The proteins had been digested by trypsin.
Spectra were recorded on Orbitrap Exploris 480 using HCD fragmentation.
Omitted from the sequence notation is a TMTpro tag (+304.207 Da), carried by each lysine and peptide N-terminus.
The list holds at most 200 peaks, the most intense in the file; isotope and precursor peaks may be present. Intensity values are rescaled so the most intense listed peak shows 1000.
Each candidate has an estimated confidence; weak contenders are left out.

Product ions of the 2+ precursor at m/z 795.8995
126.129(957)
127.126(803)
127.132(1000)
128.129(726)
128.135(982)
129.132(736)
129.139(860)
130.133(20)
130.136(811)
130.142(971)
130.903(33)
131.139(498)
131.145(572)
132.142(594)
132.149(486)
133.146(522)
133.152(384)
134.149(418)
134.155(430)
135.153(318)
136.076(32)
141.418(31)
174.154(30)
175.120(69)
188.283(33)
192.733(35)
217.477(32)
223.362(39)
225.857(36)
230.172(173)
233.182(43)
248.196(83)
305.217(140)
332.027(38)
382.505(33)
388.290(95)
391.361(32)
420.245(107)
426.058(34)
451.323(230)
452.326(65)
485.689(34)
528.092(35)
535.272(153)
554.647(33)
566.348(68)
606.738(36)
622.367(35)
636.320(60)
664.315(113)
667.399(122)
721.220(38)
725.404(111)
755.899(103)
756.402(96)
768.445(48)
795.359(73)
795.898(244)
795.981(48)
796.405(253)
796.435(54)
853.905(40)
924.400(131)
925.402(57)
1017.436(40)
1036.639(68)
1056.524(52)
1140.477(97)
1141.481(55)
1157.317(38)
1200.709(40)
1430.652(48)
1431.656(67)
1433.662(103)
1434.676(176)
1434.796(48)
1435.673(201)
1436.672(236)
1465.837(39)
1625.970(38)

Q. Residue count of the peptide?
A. 8 residues in total.

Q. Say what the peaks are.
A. y1 +K = 451.32; y2 +D = 566.35; y3 +T = 667.40; y6 +EME = 1056.52; b1 +D = 420.25; b2 +D = 535.27; b3 +E = 664.32; b5 +ME = 924.40; b7 +TD = 1140.48; a3 = 636.32; parent^2 = 795.90; whole tag = 305.22; reporter ion = 126.13; reporter ion = 127.13; reporter ion = 127.13; reporter ion = 128.13; reporter ion = 128.14; reporter ion = 129.13; reporter ion = 129.14; reporter ion = 130.13; reporter ion = 130.14; reporter ion = 130.14; reporter ion = 131.14; reporter ion = 131.15; reporter ion = 132.14; reporter ion = 132.15; reporter ion = 133.15; reporter ion = 133.15; reporter ion = 134.15; reporter ion = 134.16; reporter ion = 135.15; y1 13C = 452.33; parent^2 13C = 796.41; b5 13C = 925.40; b7 13C = 1141.48

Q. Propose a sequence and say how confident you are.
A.
1. DDEMETDK 0.99

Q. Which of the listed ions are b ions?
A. b1, b2, b3, b5 and b7.

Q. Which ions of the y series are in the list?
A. y1, y2, y3 and y6.

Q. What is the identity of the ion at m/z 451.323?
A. Identity of m/z 451.323: y1 - the last residue (K), charge 1+.

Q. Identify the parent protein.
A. Proteasome activator complex subunit 2 (Psme2, P97372), residues 75 to 82.